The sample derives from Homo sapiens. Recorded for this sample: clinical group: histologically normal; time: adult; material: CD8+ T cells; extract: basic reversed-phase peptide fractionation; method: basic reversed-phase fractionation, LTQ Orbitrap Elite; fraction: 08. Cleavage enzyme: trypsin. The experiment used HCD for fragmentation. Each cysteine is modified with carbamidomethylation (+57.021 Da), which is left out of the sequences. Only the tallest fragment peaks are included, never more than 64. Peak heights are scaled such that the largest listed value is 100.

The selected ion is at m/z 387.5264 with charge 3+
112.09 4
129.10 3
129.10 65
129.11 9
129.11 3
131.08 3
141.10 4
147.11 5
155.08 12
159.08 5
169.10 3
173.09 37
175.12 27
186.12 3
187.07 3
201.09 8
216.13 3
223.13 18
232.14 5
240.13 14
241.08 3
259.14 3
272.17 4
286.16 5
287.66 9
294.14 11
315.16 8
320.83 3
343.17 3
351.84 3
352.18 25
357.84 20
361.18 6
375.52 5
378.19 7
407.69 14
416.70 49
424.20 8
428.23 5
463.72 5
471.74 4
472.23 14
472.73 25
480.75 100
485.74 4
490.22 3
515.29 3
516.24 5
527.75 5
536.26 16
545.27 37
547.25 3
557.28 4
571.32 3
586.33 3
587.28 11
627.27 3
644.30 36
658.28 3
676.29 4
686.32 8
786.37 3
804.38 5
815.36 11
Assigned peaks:
175.12: y1 +R
223.13: y3^2 +NR
287.66: y4^2 +E
352.18: y5^2 +E
416.70: y6^2 +E
480.75: y7^2 +K
320.83: y7^3
545.27: y8^2 +E
201.09: b2 +AE
428.23: y3-NH3
557.28: y4-NH3
686.32: y5-NH3
343.17: y5-H2O^2
815.36: y6-NH3
407.69: y6-H2O^2
471.74: y7-H2O^2
472.23: y7-NH3^2
536.26: y8-H2O^2
173.09: a2
112.09: Imm-R-NH3
Proposed peptide: AEKEEENRR
Estimated confidence: 0.99
Modifications: none | Precursor mass error: -0.7 ppm | Share of listed intensity explained: 53% | Cleavages seen: 7 of 8 | Source protein: Drebrin-like protein (DBNL, Q9UJU6) | Position in protein: 183-191 | Neutral mass: 1159.557 Da | Order not shown by the fragments: N7-R8